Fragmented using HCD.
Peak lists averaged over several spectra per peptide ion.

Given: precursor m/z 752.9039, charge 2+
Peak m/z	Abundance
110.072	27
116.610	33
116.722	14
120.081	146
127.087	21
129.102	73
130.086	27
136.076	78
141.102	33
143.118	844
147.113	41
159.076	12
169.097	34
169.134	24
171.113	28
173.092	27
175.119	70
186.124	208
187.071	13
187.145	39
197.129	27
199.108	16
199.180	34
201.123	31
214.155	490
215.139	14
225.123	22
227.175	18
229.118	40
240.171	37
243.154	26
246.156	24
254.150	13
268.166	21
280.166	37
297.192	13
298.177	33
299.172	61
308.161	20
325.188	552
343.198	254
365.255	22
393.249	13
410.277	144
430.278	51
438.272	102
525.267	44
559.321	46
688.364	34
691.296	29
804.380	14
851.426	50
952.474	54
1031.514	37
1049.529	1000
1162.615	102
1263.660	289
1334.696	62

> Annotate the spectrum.
* 1049.529 = y9
* 143.118 = a1
* 325.188 = b3-H2O
* 214.155 = a2
* 1263.660 = y11
* 343.198 = b3
* 438.272 = b4-H2O
* 1162.615 = y10
* 136.076 = imm Y
* 175.119 = y1
* 1334.696 = y12
* 952.474 = y8
* 430.278 = y4
* 851.426 = y7
* 559.321 = y5
* 525.267 = y9++
* 187.145 = int(TL-CO)
* 1031.514 = y9-H2O
* 688.364 = y6
* 691.296 = int(PTYEEA)
* 171.113 = b1
* 173.092 = int(AT)
* 197.129 = int(TL-H2O)
* 246.156 = y2
* 199.108 = int(PT)
* 215.139 = int(TL)

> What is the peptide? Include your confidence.
(cam)-LATLPTYEEAIAR (confidence 99%)

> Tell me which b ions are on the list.
b1 and b3.

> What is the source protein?
Large ribosomal subunit protein uL10 (rplJ, P0A7J3), residues 126 to 138.

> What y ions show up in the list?
y1, y2, y4, y5, y6, y7, y8, y9, y10, y11 and y12.

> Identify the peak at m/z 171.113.
m/z 171.113 is assigned as b1, that is, the first residue (L), charge 1+.